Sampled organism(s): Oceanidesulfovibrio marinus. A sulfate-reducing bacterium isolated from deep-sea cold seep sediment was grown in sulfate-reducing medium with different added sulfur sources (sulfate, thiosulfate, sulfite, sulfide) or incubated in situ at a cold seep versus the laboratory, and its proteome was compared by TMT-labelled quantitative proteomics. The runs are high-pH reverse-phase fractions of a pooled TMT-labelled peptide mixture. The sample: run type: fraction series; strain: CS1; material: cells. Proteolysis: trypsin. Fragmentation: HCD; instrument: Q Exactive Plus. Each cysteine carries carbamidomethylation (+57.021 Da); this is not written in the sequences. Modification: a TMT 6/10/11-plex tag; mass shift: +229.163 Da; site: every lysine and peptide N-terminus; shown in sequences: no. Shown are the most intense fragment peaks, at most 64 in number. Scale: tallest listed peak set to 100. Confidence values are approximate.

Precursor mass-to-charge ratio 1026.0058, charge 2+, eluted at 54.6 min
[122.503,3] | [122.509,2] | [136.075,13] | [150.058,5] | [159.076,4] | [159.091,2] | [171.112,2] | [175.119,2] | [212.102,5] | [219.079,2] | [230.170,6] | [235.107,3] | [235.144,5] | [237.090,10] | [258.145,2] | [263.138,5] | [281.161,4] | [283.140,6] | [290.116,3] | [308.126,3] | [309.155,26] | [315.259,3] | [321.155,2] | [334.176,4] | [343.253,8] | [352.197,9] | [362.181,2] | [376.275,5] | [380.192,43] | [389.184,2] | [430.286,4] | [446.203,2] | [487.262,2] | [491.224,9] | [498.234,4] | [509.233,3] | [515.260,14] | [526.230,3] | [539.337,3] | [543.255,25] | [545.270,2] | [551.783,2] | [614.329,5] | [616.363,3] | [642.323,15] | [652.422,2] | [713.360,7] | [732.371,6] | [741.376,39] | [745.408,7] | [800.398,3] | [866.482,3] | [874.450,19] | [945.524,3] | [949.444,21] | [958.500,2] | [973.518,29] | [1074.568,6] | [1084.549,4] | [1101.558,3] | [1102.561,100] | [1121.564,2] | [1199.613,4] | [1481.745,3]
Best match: ISWEEVEPPNAYVASM - 0.99
Formula: C90[13C]4H140N19[15N]O29S
Monoisotopic mass: 2049.9920 Da
Precursor error: +2.4 ppm
Bond coverage: 12 of 15
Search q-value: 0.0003
Order not fixed by the main ion series: P9-A11, Y12-V13
Interpreted peaks:
1102.561,b7
380.192,internal PPNA
973.518,b6
309.155,internal PPN
543.255,internal PPNAY
949.444,y9
874.450,b5
642.323,internal PPNAYV
136.075,imm(Y)
237.090,y2
343.253,b1
745.408,b4
230.170,tag ion
1074.568,a7
283.140,internal PNA
150.058,y1
263.138,internal YV
212.102,internal PN
235.144,internal YV-CO
1199.613,b8
334.176,internal AYV
430.286,b2
1084.549,b7-H2O
159.076,internal AS
616.363,b3
1481.745,b11
945.524,a6
308.126,y3
235.107,internal AY
290.116,y3-H2O
315.259,a1
446.203,internal PNAY
258.145,internal VAS
389.184,y4-H2O
219.079,y2-H2O
159.091,imm(W)
171.112,internal VA
545.270,internal PNAYV